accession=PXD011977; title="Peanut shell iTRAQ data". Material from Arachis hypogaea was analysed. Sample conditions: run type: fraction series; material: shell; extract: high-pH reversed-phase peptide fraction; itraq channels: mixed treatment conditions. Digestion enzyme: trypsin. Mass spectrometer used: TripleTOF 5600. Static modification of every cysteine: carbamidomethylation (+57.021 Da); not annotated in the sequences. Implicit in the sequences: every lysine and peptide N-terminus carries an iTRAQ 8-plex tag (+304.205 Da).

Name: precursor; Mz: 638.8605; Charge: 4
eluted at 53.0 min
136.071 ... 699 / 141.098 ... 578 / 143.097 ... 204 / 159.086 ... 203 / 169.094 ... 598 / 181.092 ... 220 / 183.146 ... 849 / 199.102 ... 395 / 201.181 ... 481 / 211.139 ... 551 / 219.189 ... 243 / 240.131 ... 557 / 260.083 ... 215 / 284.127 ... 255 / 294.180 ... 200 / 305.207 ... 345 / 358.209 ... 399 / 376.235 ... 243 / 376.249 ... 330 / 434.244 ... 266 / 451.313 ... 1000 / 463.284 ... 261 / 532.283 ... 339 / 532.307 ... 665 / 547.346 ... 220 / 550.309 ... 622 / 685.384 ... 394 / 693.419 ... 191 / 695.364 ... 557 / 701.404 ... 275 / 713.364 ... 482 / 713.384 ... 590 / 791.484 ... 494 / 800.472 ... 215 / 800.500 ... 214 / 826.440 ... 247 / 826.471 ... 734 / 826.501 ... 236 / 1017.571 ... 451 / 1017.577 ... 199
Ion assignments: 451.313 -> y1 | 791.484 -> y4 | 1017.571 -> y6 | 376.249 -> b1 | 463.284 -> b2 | 550.309 -> b3 | 713.384 -> b4 | 826.471 -> b5 | 532.307 -> b3-H2O | 695.364 -> b4-H2O | 685.384 -> a4 | 284.127 -> internal PEG
Peptide candidates:
- ASSYIPAAPIFLPEGPWK (0.90)
Monoisotopic mass: 2551.4300 Da; Matched intensity: 39%; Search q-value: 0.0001; Neutral mass: 2551.413 Da; Stretches of unproven order: P6-L12, P13-E14, G15-W17